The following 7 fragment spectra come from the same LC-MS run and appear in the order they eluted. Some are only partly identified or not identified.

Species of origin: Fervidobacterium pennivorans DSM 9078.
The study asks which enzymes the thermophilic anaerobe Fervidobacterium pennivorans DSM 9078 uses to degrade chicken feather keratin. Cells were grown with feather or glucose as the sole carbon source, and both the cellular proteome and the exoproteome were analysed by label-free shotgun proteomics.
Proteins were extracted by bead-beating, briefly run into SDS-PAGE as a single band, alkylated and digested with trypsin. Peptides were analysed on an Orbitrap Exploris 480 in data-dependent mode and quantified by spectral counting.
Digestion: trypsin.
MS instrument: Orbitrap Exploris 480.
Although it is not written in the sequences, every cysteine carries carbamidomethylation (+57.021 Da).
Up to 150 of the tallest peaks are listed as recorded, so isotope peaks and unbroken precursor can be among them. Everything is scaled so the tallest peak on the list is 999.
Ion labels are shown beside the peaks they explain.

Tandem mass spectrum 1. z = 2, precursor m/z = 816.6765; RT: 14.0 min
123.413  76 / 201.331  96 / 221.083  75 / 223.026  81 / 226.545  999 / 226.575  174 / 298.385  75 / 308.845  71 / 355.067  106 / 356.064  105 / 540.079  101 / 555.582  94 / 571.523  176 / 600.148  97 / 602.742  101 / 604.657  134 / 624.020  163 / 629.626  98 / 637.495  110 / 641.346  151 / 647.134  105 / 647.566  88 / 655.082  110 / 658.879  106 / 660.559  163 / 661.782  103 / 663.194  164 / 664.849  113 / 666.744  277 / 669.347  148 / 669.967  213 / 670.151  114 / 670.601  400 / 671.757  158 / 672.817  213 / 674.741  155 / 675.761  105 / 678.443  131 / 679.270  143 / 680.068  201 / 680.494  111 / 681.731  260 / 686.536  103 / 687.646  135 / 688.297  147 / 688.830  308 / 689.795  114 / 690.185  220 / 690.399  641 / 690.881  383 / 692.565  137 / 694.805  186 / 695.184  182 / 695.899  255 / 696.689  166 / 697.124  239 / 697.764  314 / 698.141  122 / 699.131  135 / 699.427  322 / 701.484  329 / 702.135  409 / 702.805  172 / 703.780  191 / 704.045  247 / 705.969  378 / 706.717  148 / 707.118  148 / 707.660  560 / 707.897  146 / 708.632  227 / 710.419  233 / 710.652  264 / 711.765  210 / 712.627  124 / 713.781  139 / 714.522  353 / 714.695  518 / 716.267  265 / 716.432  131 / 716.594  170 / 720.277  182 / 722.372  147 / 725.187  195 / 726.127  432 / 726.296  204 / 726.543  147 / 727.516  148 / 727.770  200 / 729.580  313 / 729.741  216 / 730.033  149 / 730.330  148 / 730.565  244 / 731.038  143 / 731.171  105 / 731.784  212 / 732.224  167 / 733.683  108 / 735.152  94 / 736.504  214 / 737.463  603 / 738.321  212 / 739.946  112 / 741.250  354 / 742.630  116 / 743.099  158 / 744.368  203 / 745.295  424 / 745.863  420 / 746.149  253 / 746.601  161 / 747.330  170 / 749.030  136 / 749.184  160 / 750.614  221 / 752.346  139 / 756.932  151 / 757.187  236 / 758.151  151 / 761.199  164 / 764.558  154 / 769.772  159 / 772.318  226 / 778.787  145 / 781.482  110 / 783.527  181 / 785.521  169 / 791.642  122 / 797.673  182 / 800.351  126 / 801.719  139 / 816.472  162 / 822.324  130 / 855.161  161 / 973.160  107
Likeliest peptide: no peptide assigned

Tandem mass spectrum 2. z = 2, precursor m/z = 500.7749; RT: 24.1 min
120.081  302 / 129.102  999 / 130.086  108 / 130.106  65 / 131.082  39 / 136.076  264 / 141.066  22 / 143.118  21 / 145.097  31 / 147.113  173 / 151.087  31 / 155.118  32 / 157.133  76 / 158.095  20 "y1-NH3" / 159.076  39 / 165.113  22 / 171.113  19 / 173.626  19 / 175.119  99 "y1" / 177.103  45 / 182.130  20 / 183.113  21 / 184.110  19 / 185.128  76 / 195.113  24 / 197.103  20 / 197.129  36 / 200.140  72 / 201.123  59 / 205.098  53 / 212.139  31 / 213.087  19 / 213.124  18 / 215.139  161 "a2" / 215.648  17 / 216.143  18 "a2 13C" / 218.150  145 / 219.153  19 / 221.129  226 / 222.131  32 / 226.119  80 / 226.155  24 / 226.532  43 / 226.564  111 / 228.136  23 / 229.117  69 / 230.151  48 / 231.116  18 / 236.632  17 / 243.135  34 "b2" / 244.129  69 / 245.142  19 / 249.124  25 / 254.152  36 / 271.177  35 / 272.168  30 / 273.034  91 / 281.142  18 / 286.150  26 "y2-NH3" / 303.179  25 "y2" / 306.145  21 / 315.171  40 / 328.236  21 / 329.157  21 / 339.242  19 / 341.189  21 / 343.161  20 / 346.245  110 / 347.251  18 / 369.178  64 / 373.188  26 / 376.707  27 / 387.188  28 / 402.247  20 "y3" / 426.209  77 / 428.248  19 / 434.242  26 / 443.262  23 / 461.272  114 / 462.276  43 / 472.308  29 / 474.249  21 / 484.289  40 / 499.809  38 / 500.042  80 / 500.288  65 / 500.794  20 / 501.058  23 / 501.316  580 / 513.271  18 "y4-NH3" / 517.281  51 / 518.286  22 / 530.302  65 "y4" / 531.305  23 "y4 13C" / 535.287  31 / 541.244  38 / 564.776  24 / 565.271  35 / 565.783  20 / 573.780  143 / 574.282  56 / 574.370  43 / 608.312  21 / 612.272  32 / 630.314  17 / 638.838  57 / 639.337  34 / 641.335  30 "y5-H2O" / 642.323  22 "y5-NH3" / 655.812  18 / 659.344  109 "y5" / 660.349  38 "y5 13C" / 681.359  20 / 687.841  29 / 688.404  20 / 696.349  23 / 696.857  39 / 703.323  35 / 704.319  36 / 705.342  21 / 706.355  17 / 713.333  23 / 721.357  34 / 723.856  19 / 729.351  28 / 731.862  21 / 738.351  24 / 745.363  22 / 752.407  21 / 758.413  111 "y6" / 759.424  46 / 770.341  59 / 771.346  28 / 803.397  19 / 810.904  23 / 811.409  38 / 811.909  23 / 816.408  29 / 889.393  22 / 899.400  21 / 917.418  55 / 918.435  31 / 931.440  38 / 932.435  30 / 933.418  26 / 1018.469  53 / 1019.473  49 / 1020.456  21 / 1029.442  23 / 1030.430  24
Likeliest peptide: EIVEQVQR
Assignment confidence: likely

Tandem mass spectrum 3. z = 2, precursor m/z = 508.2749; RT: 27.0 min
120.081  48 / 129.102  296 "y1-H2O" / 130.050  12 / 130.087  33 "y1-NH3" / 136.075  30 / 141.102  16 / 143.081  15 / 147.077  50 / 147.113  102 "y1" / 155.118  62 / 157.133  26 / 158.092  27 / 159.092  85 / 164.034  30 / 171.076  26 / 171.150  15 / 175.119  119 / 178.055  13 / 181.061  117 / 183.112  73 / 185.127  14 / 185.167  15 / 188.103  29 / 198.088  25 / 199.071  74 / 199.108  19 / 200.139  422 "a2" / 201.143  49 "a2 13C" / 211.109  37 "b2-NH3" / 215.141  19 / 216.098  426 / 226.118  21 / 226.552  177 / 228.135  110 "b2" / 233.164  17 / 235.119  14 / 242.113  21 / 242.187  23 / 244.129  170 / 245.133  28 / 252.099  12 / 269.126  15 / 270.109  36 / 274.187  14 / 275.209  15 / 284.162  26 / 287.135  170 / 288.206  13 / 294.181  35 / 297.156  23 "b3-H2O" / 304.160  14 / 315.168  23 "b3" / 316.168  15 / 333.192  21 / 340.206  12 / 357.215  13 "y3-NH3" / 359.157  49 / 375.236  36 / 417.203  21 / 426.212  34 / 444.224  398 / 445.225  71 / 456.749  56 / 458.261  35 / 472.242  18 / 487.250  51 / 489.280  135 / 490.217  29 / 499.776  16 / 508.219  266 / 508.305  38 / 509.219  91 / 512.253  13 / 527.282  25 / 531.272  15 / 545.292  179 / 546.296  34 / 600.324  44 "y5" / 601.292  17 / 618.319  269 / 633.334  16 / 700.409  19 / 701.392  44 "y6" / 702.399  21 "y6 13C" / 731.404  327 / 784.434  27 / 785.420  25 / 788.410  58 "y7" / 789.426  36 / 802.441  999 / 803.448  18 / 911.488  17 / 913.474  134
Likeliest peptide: NISTPEQVK
Assignment confidence: possible
Another precursor seems to contribute: SQALENSLR (2+, m/z 509.27): y1 175.12, b2 216.10, b3 287.14, y3 375.24, y4 489.28, y5 618.32, y6 731.40, y7 802.44

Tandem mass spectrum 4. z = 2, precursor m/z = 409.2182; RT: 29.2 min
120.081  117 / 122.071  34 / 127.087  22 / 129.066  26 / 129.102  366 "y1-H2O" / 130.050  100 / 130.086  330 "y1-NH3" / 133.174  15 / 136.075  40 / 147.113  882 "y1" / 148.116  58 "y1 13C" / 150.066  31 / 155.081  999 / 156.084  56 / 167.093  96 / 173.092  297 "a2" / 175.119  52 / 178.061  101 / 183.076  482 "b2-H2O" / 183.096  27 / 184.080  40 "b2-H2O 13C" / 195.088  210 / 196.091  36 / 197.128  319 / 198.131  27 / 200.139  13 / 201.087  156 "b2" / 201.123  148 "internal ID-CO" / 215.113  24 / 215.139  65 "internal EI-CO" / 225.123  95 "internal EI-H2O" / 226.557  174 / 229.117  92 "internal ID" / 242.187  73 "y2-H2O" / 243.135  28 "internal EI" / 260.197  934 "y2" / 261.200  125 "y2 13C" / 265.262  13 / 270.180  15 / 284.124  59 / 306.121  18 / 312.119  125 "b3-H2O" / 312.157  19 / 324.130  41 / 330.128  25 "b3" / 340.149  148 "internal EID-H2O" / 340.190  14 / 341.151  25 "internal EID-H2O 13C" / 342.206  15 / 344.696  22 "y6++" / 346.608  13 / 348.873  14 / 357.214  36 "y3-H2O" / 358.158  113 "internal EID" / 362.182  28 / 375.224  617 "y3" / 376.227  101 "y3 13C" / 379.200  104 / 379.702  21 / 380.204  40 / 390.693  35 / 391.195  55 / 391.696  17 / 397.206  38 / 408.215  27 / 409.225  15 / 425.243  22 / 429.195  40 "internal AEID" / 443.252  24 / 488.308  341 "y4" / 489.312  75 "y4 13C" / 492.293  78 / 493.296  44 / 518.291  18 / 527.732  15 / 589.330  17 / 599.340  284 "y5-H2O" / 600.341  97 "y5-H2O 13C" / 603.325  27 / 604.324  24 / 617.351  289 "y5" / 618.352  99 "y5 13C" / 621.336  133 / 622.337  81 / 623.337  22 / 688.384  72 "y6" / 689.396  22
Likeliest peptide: EAEIDIK
Assignment confidence: probable
Elemental formula: C35H60N8O14
Monoisotopic mass: 816.4229 Da
Error: -1.3 ppm
From protein: Hydrogenase, Fe-only (Ferpe_0292, H9UA90)

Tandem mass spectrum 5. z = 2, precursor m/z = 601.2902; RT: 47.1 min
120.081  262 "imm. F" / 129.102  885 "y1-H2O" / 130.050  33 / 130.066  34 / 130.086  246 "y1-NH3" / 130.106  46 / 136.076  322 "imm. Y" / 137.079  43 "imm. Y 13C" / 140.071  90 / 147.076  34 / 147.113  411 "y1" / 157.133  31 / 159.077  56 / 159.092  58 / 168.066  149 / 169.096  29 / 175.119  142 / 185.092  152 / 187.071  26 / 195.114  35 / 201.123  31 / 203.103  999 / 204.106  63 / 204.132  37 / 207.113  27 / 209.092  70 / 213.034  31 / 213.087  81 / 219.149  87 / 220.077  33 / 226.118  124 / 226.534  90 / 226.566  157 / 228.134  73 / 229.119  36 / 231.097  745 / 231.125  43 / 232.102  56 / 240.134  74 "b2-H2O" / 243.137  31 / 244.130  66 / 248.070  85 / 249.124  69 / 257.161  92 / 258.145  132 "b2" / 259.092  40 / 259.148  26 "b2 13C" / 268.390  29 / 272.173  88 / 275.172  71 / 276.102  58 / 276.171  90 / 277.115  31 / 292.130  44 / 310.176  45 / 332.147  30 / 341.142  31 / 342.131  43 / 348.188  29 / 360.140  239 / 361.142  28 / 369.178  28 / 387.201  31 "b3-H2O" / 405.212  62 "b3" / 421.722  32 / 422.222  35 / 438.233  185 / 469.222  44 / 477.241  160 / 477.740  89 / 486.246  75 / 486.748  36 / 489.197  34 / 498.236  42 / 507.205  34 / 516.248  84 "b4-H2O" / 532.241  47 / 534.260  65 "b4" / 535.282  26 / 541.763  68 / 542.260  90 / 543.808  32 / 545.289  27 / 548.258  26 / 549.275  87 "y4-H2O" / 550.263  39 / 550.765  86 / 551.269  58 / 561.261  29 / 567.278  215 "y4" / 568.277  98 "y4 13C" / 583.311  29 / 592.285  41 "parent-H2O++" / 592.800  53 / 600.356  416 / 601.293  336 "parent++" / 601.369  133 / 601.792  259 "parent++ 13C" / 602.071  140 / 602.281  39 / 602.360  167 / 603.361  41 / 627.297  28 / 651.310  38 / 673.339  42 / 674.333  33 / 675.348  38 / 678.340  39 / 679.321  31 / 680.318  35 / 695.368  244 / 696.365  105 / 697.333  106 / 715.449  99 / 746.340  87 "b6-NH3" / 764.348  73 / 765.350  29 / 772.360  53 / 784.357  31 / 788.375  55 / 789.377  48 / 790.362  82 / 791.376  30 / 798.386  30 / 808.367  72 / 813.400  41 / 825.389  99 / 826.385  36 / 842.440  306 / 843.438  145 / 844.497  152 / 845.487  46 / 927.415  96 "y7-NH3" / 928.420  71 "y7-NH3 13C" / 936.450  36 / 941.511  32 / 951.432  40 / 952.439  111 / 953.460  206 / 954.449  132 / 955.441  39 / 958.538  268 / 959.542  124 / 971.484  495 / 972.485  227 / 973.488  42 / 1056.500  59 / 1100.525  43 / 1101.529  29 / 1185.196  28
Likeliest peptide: EKFETQYEK
Assignment confidence: possible

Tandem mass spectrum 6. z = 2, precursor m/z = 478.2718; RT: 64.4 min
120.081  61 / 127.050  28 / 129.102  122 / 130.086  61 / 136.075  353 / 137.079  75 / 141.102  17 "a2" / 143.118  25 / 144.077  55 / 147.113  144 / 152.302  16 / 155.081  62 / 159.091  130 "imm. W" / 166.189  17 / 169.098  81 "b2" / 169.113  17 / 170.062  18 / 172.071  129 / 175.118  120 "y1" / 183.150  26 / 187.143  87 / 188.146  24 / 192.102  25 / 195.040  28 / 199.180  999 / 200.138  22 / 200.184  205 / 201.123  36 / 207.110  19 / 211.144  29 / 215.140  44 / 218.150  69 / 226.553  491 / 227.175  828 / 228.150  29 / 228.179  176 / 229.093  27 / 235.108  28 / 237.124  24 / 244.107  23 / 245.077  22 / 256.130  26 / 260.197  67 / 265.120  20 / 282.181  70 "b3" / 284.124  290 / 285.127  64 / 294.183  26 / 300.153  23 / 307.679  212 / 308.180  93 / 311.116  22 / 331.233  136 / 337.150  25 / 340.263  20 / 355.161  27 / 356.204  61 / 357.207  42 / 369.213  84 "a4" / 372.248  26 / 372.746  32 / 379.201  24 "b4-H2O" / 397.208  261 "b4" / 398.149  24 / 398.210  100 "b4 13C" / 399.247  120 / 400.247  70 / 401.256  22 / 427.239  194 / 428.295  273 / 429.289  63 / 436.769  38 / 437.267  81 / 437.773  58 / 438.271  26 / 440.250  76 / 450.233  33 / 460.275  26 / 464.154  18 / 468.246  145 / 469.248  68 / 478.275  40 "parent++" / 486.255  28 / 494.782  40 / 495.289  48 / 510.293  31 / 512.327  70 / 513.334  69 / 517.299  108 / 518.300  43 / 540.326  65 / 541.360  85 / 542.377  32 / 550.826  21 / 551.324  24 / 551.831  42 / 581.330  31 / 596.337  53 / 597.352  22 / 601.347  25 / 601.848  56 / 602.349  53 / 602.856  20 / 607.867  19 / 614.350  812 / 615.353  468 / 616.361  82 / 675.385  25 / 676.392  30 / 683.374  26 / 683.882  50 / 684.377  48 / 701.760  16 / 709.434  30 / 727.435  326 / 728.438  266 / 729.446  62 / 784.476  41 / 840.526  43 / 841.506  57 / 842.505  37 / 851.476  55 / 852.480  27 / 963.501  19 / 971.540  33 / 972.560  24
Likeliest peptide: APIDVVWR
Assignment confidence: possible

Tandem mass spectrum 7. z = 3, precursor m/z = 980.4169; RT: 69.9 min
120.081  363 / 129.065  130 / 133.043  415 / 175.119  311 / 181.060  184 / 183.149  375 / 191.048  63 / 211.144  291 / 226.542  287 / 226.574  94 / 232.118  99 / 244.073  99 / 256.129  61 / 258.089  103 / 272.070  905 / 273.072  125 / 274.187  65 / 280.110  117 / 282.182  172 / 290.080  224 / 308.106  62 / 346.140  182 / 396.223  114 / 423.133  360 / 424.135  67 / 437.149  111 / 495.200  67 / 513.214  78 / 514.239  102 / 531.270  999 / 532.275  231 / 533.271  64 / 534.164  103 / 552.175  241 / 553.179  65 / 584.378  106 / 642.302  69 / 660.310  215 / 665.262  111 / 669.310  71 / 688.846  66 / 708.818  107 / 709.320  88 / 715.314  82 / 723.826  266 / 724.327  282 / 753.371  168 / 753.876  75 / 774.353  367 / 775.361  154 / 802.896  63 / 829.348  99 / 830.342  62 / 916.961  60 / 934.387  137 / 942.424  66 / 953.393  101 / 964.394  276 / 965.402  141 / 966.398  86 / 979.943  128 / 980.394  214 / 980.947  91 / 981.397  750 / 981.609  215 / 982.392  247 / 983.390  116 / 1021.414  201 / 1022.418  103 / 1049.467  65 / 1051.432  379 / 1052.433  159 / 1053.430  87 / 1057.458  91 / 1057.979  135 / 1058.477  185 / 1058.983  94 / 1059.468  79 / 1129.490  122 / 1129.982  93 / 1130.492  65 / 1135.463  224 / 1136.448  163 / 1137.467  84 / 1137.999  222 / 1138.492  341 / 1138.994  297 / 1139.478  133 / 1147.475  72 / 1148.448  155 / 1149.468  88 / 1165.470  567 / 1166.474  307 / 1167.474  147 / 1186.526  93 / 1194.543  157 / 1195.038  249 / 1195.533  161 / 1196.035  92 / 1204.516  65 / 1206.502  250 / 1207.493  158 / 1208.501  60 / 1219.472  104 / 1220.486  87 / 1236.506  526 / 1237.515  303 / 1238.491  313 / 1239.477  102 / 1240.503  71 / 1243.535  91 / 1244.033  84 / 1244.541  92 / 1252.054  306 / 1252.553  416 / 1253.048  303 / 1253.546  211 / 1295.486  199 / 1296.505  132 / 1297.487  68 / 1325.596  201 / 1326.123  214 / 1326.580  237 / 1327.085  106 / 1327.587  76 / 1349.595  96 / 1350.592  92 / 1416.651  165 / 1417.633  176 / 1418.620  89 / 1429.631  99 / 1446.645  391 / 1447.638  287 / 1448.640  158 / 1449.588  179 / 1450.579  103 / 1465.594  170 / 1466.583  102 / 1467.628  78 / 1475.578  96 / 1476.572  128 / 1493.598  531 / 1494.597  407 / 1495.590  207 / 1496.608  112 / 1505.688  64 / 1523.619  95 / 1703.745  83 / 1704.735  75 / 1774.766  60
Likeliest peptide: no confident match